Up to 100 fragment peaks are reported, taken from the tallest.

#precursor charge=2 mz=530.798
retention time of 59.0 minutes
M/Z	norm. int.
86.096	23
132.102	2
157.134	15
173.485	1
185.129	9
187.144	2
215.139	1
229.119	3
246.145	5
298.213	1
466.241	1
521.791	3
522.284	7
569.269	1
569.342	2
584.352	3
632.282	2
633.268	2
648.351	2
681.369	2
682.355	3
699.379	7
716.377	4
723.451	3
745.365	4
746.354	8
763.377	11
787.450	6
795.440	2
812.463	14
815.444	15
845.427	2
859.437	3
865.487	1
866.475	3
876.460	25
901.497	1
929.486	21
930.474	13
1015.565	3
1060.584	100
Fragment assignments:
  1060.584 prec
  876.460 y7
  86.096 imm(L/I)
  929.486 b8
  157.134 a2
  815.444 b7
  812.463 y7-64
  763.377 y6
  185.129 b2
  746.354 y6-17
  699.379 y6-64
  522.284 prec-17^2+
  787.450 a7
  246.145 y2
  716.377 b6
  745.365 y6-18
  859.437 y7-17
  584.352 y5-64
  229.119 y2-17
  521.791 prec-18^2+
  569.342 b5
  648.351 y5
  132.102 y1
  865.487 b8-64
  298.213 b3
  901.497 a8
Call: ALIDRM(ox)VNL (99%)
Chemical formula: C45H81N13O14S
Calculated mass: 1059.5747 Da
Matched intensity: 87%
Bond coverage: 7 of 8
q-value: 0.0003
Protein: DNA damage-inducible transcript 3 protein (DDIT3, P35638)
Order not shown by the fragments: A1-L2

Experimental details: Sample from Homo sapiens. Sample details: run type: fraction series; strain: SK-N-MC expressing HLA-A*02:01; material: cells; health: Ewing sarcoma; treatment: untreated; extract: HLA class I peptides (bb7.2 immunoprecipitation); fraction: 7. Was there a digestion step? No, the peptides were measured without protease treatment. The mass spectrometer was Orbitrap Fusion.